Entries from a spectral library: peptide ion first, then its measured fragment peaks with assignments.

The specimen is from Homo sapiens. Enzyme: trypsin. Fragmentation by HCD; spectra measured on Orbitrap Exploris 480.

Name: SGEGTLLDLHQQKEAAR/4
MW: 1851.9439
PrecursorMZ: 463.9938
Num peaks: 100
120.0810 40
129.1023 66
130.0863 9
136.0758 77
141.0661 27
141.1025 9
143.1182 13
145.0606 26 b2
147.1133 12
155.0808 14
158.0929 13 y1-NH3
159.0769 29
159.1130 25
166.0612 9
169.0976 11
169.1338 18
171.1133 10
175.1190 100 y1
186.1237 21
187.0718 24
187.1071 17
187.1445 13
192.1023 13
195.0883 13
199.1815 11
228.4553 23
228.4881 13
238.1264 9
239.1124 29
251.1500 15
254.1510 13
266.1225 9
274.1860 17
317.1945 14 y3
352.1812 9
361.0280 9
361.2112 10
363.6996 12
371.2402 46
389.2208 25
403.7375 9
418.2492 9
428.7543 33
430.5530 9
437.2427 10
443.5825 11
446.2372 14 y4
452.2597 17
457.5878 31
483.2817 13
484.2551 34 y8++
495.2598 44
504.2898 10
510.2787 15
531.3264 10
532.2810 44 y9-NH3++
533.2969 11
540.7979 26 y9++
542.8113 9
543.8080 9
557.2946 9
567.3198 11
568.8052 9
572.6268 9
574.3354 13 y5
576.7922 45
589.7983 9 y10-NH3++
593.3398 11
593.8442 12
598.3135 61 y10++
600.3380 11
607.3306 10
610.3825 9
616.3434 22
617.3576 9
633.3309 12
645.3760 9
646.3496 10 y11-NH3++
647.3475 10
654.8542 42 y11++
659.3922 14
660.3922 20
661.4034 21
664.8746 11
702.3895 17 y6
711.3898 15 y12++
711.9014 10
726.3904 26
739.4181 14
740.3759 23
740.8878 13
761.4376 11
762.4389 23
772.9547 11
790.4374 12 y14++
808.4778 14
830.4473 35 y7
838.4982 11
967.5062 11 y8
968.5228 10
Reliability: confident, 99%

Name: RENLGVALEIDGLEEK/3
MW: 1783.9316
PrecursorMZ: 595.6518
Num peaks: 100
120.0805 69
129.1020 100 y1-H2O
130.0862 19 y1-NH3
136.0752 44
138.0550 6
143.0815 11
143.1178 13
147.1126 27 y1
157.1331 17
159.0917 15
159.1118 14
169.1333 11
171.1122 9
173.1281 9
175.1191 36
180.1016 24
183.1488 8
185.0916 7
185.1283 14
185.1641 24
187.1079 12
197.1280 24
197.1649 9
199.1802 22
201.1237 10
211.1439 6
213.0867 6
213.1601 10
215.1387 18
221.1283 9
226.1179 6
227.1754 8
228.4695 26
229.1183 6
233.1313 6
242.1498 10
242.1826 6
243.1319 13
244.0998 7
258.1436 17 y2-H2O
261.1257 26
276.1551 13 y2
285.6534 9 b5++
286.1415 9 int. IDG
335.1887 8 b6++
357.0681 7
387.1843 14 y3-H2O
400.1932 10 b3
402.2344 15
405.1978 10 y3
415.1728 9
490.2597 10
500.2665 7 y4-H2O
506.2812 7
518.2715 6
524.8288 13
537.8165 10
558.3214 7
570.2976 49 b5
575.3009 31 y5
641.3716 33 a6
657.8468 25
669.3649 58 b6
673.8658 8
675.3635 12
690.3261 41 y6
694.3815 7
712.4106 25 a7
715.3661 21
715.8561 16
720.3633 8
722.4155 9
740.4028 81 b7
771.9007 36
773.4190 7
782.7332 6
794.4277 9
803.4146 42 y7
807.4672 18
816.3833 28
821.4390 18
822.4281 22
825.4861 9
833.4462 19
837.4545 18
849.4385 10
853.4861 23 b8
914.4434 9 y8-H2O
920.5497 8
929.4708 11
930.5028 10
932.4527 29 y8
946.5283 8
950.5259 20
954.5355 10 a9
965.5372 8
979.4879 10
982.5286 22 b9
1045.5396 14 y9
1063.6110 9
Reliability: confident, 99%